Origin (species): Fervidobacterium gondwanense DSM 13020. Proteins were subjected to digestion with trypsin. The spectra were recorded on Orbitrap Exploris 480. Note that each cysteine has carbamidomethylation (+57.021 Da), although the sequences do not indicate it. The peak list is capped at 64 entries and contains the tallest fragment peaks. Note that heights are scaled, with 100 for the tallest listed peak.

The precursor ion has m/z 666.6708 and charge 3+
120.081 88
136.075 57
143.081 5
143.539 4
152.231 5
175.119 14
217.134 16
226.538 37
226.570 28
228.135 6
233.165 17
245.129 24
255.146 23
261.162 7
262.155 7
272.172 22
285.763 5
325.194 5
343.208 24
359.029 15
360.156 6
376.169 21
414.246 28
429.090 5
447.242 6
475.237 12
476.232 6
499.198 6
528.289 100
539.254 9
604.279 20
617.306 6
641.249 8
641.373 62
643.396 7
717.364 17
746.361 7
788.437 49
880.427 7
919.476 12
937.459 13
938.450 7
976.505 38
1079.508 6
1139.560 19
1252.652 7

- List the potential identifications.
  1) AAPFMVELYGMFINAAPR | very high, 99%

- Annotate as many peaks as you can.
  120.081 imm F | 136.075 imm Y | 143.081 b2+ | 175.119 y1+ | 217.134 internal PF-CO | 228.135 internal IN | 233.165 internal FI-CO | 245.129 internal PF | 255.146 y2-NH3+ | 261.162 internal FI | 272.172 y2+ | 343.208 y3+ | 360.156 internal MVE | 376.169 internal PFM | 414.246 y4+ | 475.237 internal PFMV | 499.198 internal YGMF | 528.289 y5+ | 604.279 internal PFMVE | 617.306 b6+ | 641.373 y6+ | 717.364 internal PFMVEL | 746.361 b7+ | 788.437 y7+ | 919.476 y8+ | 976.505 y9+ | 1079.508 b10+ | 1139.560 y10+ | 1252.652 y11+

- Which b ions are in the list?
  b2, b6, b7 and b10.

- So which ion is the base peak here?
  Peak at m/z 528.289, assigned y5+: the last 5 residues (NAAPR), charge 1+.

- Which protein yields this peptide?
  Carbohydrate ABC transporter substrate-binding protein, CUT1 family (SAMN02745226_00049, A0A1M7RR52), residues 353 to 370.